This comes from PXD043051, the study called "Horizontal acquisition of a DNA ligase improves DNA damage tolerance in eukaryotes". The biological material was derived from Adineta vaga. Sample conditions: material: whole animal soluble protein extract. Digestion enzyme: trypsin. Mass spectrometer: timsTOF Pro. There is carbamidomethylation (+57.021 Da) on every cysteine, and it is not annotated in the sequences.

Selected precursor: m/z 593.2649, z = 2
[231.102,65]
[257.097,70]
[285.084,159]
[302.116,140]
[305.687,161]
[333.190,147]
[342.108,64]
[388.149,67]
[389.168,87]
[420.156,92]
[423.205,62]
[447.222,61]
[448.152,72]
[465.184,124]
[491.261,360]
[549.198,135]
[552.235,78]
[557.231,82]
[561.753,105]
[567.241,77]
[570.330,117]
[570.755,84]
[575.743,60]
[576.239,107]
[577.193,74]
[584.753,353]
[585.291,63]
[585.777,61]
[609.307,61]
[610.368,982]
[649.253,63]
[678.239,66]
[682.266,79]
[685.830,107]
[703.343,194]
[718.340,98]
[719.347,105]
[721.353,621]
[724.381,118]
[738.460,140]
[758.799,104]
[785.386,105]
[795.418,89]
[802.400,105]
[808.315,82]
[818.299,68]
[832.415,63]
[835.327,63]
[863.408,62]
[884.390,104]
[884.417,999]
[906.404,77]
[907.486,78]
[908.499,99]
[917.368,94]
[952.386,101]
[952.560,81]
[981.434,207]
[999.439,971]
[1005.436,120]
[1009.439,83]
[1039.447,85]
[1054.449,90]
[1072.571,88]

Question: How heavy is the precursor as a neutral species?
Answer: Computed: 1184.515 Da. Method: (m/z − 1.00728) × 2.

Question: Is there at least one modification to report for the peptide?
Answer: No, nothing to report.

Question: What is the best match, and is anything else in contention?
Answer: WDYETGTWK, secure, 99%

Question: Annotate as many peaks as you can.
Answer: {"y2": 333.190, "y4": 491.261, "y6": 721.353, "y7": 884.417, "y8": 999.439, "b2": 302.116, "b3": 465.184, "y6-H2O": 703.343, "y8-H2O": 981.434, "b7-H2O": 835.327, "prec-NH3 2+": 584.753, "ETGT internal": 389.168}